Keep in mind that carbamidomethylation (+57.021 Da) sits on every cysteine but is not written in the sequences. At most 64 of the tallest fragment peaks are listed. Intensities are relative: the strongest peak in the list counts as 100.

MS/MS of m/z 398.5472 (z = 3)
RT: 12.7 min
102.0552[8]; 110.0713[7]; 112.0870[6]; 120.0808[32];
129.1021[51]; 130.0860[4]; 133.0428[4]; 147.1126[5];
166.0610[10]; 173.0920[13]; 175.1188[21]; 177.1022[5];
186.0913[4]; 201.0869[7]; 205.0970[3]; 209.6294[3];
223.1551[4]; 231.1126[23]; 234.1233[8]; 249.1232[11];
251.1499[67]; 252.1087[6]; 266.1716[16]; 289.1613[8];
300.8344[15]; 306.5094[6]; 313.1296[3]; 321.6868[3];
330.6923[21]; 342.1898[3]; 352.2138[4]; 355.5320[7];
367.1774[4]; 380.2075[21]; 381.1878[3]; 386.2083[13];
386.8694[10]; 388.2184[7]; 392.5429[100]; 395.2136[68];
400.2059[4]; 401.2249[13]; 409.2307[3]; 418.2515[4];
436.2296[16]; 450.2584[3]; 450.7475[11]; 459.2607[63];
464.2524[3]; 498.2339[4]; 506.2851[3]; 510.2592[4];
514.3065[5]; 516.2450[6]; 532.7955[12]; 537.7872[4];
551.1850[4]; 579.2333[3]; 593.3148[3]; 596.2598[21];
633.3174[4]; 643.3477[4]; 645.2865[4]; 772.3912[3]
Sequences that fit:
1. EFKEEISRR	0.99
Mods: none | Molecular formula: C51H84N16O17 | Precursor mass error: -0.2 ppm | Explained intensity: 55% | Cleavages seen: 7 of 8 | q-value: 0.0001 | Source protein: Ubiquilin-4 (UBQLN4, Q9NRR5) | Location: 36-44
Interpreted peaks:
  102.0552 a1
  112.0870 imm(R-NH3)
  120.0808 imm(F)
  175.1188 y1
  209.6294 y3^2+
  249.1232 a2
  266.1716 y4^2+
  306.5094 y7^3+
  321.6868 y5-H2O^2+
  330.6923 y5^2+
  355.5320 y8^3+
  386.2083 y6-H2O^2+
  392.5429 p-H2O^3+
  395.2136 y6^2+
  401.2249 y3-NH3
  418.2515 y3
  450.2584 y7-H2O^2+
  450.7475 y7-NH3^2+
  459.2607 y7^2+
  510.2592 b8^2+
  514.3065 y4-NH3
  516.2450 b4-H2O
  532.7955 y8^2+
  643.3477 y5-NH3
  645.2865 b5-H2O
  772.3912 y6-NH3

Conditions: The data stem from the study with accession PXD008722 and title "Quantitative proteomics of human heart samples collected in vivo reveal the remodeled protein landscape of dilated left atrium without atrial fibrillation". Origin (species): Homo sapiens. Sample conditions: material: right atrium biopsy; clinical group: mitral valve regurgitation; fraction: 2. Cleavage enzyme: trypsin. Data were collected with HCD fragmentation on Q Exactive.